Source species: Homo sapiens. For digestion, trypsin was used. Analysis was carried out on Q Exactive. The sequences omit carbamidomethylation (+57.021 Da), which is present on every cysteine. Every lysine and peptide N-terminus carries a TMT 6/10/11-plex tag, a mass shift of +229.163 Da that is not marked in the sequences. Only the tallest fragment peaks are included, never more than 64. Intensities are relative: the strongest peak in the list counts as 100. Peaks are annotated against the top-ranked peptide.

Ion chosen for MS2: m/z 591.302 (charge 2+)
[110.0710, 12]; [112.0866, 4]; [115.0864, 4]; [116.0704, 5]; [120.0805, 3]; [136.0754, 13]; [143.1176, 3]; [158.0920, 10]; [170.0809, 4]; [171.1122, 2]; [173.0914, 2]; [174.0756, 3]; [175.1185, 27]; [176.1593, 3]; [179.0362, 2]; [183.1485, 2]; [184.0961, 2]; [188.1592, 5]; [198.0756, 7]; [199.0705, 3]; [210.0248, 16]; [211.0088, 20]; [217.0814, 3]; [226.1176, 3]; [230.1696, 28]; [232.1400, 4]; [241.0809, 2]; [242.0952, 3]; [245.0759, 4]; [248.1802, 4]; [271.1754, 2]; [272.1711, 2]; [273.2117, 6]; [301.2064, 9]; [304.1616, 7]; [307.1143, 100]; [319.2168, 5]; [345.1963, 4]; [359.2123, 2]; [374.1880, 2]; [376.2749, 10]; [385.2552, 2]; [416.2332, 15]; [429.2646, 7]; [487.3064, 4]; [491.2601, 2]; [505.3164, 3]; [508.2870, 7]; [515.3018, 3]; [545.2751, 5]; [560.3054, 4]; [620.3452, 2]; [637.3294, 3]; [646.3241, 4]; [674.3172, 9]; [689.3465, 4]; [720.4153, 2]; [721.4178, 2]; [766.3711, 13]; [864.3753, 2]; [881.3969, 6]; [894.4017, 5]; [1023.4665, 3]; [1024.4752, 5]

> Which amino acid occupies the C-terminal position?
Arginine, symbol R.

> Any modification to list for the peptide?
Yes. What should be reported: deamidation on N2.

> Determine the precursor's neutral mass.
The expression (m/z − 1.00728) × 2 evaluates to 1180.589 Da.

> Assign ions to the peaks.
m/z 175.12: y1
m/z 508.29: y4
m/z 637.33: y5
m/z 766.37: y6
m/z 881.40: y7
m/z 301.21: b1
m/z 416.23: b2
m/z 545.28: b3
m/z 674.32: b4
m/z 894.40: b6
m/z 158.09: y1-17
m/z 271.18: y2-17
m/z 491.26: y4-17
m/z 864.38: y7-17
m/z 273.21: a1
m/z 646.32: a4
m/z 112.09: R-17 immonium
m/z 136.08: Y immonium
m/z 230.17: intact tag

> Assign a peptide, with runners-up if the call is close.
AN(+0.98)EEYGLR (confidence 99%)

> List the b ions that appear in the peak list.
b1, b2, b3, b4 and b6.